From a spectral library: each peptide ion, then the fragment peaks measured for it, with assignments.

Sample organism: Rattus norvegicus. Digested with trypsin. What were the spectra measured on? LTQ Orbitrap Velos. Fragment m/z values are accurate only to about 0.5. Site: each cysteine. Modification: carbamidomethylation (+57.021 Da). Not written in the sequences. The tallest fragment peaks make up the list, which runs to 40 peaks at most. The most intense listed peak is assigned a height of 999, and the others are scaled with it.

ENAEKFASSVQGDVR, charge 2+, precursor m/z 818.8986
mz: 274.13, int: 410 y2 / mz: 420.67, int: 150 / mz: 555.86, int: 116 / mz: 572.76, int: 93 / mz: 674.36, int: 250 / mz: 697.38, int: 255 y13++
mz: 701.32, int: 255 b6-H2O / mz: 714.00, int: 102 / mz: 719.41, int: 118 b6 / mz: 728.42, int: 147 / mz: 744.22, int: 148 / mz: 754.53, int: 156 y14++
mz: 760.24, int: 424 y7 / mz: 772.36, int: 124 b7-H2O / mz: 773.06, int: 96 / mz: 786.73, int: 112 / mz: 790.36, int: 121 b7 / mz: 797.47, int: 99
mz: 800.81, int: 353 / mz: 801.68, int: 559 / mz: 807.04, int: 135 / mz: 807.89, int: 93 / mz: 810.11, int: 999 p-H2O++ / mz: 847.49, int: 424 y8
mz: 848.39, int: 111 y8 iso1 / mz: 908.34, int: 130 / mz: 918.47, int: 277 y9 / mz: 919.64, int: 174 y9 iso1 / mz: 1036.37, int: 87 / mz: 1048.70, int: 92
mz: 1065.46, int: 681 y10 / mz: 1066.47, int: 264 y10 iso1 / mz: 1191.62, int: 97 b11 / mz: 1193.55, int: 121 y11 / mz: 1327.45, int: 111 / mz: 1345.64, int: 365 b13-H2O
mz: 1346.50, int: 298 b13-H2O iso1 / mz: 1363.60, int: 275 b13 / mz: 1364.71, int: 179 b13 iso1 / mz: 1444.70, int: 92 b14-H2O
Match confidence: high, 99%

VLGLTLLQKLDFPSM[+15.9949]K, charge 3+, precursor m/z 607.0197
mz: 185.09, int: 23 / mz: 213.10, int: 52 b2 / mz: 313.13, int: 23 / mz: 338.21, int: 19 / mz: 383.30, int: 19 b4 / mz: 479.32, int: 17
mz: 484.12, int: 30 / mz: 522.42, int: 45 / mz: 526.45, int: 31 / mz: 531.65, int: 21 / mz: 579.39, int: 34 b6-H2O / mz: 590.15, int: 20
mz: 597.73, int: 55 / mz: 598.39, int: 34 / mz: 625.29, int: 19 y5 / mz: 634.68, int: 25 / mz: 635.64, int: 17 / mz: 658.98, int: 47
mz: 664.93, int: 18 / mz: 701.75, int: 36 / mz: 708.76, int: 17 / mz: 718.98, int: 106 y12++ / mz: 720.10, int: 52 / mz: 740.37, int: 82 y6
mz: 741.38, int: 33 y6 iso1 / mz: 775.59, int: 25 y13++ / mz: 794.92, int: 28 / mz: 795.90, int: 55 / mz: 804.10, int: 999 y14++ / mz: 804.97, int: 320
mz: 810.60, int: 38 / mz: 828.03, int: 21 b15-H2O++ / mz: 853.61, int: 35 y7 / mz: 860.73, int: 61 y15++ / mz: 861.64, int: 28 / mz: 866.75, int: 22
mz: 895.28, int: 44 / mz: 896.11, int: 125 / mz: 925.95, int: 18 / mz: 952.52, int: 20
Match confidence: high, 99%